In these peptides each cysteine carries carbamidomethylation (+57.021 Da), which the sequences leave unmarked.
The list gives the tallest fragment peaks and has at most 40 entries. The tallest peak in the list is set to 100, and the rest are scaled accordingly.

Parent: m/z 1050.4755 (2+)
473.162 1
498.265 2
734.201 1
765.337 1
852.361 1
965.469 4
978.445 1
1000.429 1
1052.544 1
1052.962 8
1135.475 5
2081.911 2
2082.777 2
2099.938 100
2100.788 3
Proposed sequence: SHSCPPVSAPDPPSADTQLH
How sure: 60%
Neutral mass: 2098.936 Da
Marked peaks: 498.265 (y4); 765.337 (b7); 852.361 (b8); 965.469 (y9); 1135.475 (b11); 2099.938 (parent)

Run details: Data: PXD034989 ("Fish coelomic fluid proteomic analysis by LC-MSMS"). Digestion protease: trypsin. Instrument = timsTOF Pro.